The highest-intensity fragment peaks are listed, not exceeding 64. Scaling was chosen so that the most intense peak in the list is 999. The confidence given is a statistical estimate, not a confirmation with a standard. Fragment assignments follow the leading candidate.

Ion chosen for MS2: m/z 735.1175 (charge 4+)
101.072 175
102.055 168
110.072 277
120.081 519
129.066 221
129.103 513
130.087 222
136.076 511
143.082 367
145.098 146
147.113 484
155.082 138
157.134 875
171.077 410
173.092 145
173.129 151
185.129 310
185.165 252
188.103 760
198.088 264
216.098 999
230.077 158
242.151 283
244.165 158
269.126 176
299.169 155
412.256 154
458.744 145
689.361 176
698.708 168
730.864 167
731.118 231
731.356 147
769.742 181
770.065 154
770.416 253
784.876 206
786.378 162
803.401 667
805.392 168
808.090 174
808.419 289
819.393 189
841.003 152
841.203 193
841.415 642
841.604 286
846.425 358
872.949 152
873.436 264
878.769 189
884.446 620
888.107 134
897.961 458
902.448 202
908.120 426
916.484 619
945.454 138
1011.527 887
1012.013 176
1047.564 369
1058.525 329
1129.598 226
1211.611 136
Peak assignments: 101.072: Imm-Q | 102.055: Imm-E | 120.081: Imm-F | 129.103: y1-H2O | 130.087: y1-NH3 | 136.076: Imm-Y | 145.098: TA-CO internal | 147.113: y1 | 155.082: TA-H2O internal | 173.092: TA internal | 188.103: a2 | 198.088: b2-H2O | 216.098: b2 | 230.077: ND internal | 269.126: b3-H2O | 458.744: y7++ | 689.361: y5 | 698.708: y17+++ | 730.864: precursor-NH3++++ | 731.118: precursor-NH3++++ 13C | 769.742: y19+++ | 786.378: y6-NH3 | 803.401: y6 | 808.090: y20+++ | 808.419: y20+++ 13C | 846.425: y21+++ | 884.446: y22+++ | 908.120: y23+++ | 916.484: y7 | 1047.564: y17++ | 1129.598: y9 | 1211.611: y20++
What it could be:
1. NTANDDNVTQVRAFYVNVLNEEQRK	high, 90%
Elemental formula: C124H197N39O44 | Precursor error: +1.1 ppm | Cleavages seen: 11 of 24 | Order not shown by the fragments: N1-T2, N7-V8, T9-V16, N17-V18, E21-R24

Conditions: The sample material stems from Homo sapiens. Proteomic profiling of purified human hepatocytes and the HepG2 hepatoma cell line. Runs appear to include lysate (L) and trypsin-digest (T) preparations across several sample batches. Recorded for this sample: method: Q Exactive, LC-MS/MS. The fragments were produced by HCD.